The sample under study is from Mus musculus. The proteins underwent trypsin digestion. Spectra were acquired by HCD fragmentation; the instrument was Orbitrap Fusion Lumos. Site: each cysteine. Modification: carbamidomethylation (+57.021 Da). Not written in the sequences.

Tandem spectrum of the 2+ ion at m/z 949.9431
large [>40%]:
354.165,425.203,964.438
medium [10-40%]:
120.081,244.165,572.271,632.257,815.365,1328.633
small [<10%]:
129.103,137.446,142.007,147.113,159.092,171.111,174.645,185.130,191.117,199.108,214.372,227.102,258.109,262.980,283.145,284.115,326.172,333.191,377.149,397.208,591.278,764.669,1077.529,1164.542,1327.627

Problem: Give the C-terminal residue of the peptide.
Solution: Lysine (K).

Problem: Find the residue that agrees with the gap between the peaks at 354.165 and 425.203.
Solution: The peaks are 71.038 apart, matching alanine (A) with residue mass 71.037.

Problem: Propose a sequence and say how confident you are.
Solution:
* (pyro)-QEIAFYSLPEFEEWK | 99%

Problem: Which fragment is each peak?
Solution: 120.081 (Imm-F), 129.103 (y1-H2O), 147.113 (y1), 159.092 (Imm-W), 185.130 (internal IA), 199.108 (internal PE-CO), 227.102 (internal PE), 326.172 (a3), 333.191 (y2), 354.165 (b3), 397.208 (a4), 425.203 (b4), 572.271 (b5), 591.278 (y4), 632.257 (internal PEFEE), 964.438 (y7), 1077.529 (y8), 1164.542 (y9), 1327.627 (y10), 1328.633 (y10 isotope)